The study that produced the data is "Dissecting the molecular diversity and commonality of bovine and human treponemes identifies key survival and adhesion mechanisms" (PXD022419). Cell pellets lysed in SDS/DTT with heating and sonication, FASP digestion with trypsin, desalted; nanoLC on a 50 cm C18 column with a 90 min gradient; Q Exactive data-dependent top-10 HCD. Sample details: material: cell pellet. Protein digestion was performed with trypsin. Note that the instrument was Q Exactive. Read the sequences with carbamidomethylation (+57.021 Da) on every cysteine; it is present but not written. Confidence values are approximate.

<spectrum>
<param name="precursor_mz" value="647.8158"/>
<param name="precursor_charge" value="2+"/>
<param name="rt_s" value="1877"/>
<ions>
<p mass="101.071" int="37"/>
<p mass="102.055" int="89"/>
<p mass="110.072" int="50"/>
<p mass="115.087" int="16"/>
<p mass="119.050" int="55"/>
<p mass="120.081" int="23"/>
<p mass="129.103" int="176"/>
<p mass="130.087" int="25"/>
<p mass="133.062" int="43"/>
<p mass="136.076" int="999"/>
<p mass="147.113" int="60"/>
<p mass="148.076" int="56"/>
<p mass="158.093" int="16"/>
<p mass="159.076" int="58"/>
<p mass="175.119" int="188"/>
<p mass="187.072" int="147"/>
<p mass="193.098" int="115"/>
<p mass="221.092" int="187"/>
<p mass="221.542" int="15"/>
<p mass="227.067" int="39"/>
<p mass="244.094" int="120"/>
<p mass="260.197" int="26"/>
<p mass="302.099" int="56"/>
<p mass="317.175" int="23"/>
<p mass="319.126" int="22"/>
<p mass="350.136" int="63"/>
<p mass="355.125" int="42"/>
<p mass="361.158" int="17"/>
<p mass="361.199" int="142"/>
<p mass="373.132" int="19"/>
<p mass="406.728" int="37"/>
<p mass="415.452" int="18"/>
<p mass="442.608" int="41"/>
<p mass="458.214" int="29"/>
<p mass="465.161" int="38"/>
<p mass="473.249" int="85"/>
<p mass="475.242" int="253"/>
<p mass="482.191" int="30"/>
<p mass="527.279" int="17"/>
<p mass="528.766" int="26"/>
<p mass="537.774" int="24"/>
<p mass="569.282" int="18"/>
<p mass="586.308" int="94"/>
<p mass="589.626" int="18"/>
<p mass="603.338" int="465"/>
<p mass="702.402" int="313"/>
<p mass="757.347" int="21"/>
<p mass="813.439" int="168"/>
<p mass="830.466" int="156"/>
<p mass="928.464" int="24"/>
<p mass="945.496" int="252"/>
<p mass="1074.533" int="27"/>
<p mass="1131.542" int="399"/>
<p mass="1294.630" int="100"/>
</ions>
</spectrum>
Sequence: YGEDQVKNWR
Probability correct: 99%
Alternatives: none
Modified residues: none
Elemental formula: C57H83N17O18
Monoisotopic mass: 1293.6102 Da
Share of listed intensity explained: 75%
Bonds covered: 8 of 9
Protein: 2,3-bisphosphoglycerate-dependent phosphoglycerate mutase (gpmA, A0A0B7GTS8)
Observed mass: 1293.617 Da
Residues whose order the peaks leave open: Y1-G2
Ion assignments: 101.071 is Q immonium, 102.055 is E immonium, 136.076 is Y immonium, 158.093 is y1-NH3, 159.076 is GE-CO internal, 175.119 is y1, 187.072 is GE internal, 193.098 is a2, 221.092 is b2, 244.094 is DQ internal, 302.099 is GED internal, 350.136 is b3, 361.199 is y2, 458.214 is y3-NH3, 465.161 is b4, 473.249 is y7 2+, 475.242 is y3, 528.766 is y8-H2O 2+, 537.774 is y8 2+, 586.308 is y4-NH3, 603.338 is y4, 702.402 is y5, 813.439 is y6-NH3, 830.466 is y6, 928.464 is y7-NH3, 945.496 is y7, 1074.533 is y8